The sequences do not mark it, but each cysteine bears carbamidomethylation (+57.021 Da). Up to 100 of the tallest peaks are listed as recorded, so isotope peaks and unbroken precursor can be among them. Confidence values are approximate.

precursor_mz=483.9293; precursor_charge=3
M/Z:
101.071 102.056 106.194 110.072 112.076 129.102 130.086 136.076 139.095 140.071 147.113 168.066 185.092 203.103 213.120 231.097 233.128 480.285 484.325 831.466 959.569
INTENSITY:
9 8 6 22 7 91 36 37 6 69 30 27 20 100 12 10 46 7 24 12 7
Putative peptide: TEPYKTHLAYVK (confidence 90%)
Matched intensity: 62%; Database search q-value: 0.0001; Precursor neutral mass: 1448.766 Da
Assigned peaks:
ion	m/z
imm. E	102.056
imm. H	110.072
y1-H2O+	129.102
y1-NH3+	130.086
imm. Y	136.076
y1+	147.113
a2+	203.103
b2+	231.097
y4+	480.285
y7+	831.466
y8+	959.569

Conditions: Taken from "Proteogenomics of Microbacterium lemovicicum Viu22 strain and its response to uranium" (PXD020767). The origin of the sample is Microbacterium sp. LEw-1055. Sample conditions: strain: Viu22. Enzymatic digestion was performed using trypsin. Note that the instrument was Q Exactive HF.